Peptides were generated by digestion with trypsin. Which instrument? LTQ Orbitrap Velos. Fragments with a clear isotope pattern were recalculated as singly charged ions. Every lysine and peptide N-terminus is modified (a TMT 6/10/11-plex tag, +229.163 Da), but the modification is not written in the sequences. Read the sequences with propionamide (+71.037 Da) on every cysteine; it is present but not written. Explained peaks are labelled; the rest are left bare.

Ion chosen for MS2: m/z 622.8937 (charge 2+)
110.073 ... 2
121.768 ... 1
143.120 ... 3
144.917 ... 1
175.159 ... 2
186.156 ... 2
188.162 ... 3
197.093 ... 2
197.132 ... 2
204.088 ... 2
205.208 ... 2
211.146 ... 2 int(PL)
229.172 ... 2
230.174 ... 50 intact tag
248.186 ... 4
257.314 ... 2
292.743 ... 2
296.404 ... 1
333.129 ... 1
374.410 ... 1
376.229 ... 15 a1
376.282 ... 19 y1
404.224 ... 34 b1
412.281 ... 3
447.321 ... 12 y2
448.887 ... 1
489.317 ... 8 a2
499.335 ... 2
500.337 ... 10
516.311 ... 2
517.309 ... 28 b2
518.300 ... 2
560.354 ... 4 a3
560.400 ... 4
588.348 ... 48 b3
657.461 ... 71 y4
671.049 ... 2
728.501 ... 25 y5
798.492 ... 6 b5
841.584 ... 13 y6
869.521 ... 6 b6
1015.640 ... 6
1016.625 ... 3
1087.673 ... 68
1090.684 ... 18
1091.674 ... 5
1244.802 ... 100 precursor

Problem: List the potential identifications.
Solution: CLAPLAK
Estimated confidence: confident, 99%
Lower-ranked matches: none

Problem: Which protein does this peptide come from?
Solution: Glyceraldehyde-3-phosphate dehydrogenase, testis-specific (Gapdhs, Q64467), residues 260 to 266; number of other genes with the same peptide: 4.

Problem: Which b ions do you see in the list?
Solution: b1, b2, b3, b5 and b6.